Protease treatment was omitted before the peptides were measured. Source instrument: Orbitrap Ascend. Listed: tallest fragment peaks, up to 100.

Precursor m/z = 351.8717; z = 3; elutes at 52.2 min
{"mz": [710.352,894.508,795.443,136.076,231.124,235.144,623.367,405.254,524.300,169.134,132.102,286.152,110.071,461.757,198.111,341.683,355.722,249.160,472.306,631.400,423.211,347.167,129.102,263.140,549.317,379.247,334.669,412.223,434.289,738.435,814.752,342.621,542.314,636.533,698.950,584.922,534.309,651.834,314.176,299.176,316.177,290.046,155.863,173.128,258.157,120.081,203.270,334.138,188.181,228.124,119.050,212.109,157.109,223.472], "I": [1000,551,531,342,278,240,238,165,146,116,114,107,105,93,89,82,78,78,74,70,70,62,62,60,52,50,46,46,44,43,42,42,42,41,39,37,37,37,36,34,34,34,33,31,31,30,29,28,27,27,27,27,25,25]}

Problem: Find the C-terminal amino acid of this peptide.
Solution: Leucine or isoleucine, written L/I.

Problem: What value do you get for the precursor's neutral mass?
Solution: From (m/z − 1.00728) × 3 we get 1052.593 Da.

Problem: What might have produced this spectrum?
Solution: REHMRLVL (very strong, 99%)

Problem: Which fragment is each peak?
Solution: {"110.071": "imm H", "132.102": "y1+", "212.109": "b3++", "258.157": "a2+", "286.152": "b2+", "347.167": "b5-NH3++", "412.223": "b6++", "423.211": "b3+", "461.757": "b7++", "631.400": "y5+", "710.352": "b5+"}

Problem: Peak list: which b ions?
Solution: b2, b3, b5, b6 and b7.

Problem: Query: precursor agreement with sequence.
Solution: The expected m/z is 351.8710, making the error +1.8 ppm.

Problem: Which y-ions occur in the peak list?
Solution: y1 and y5.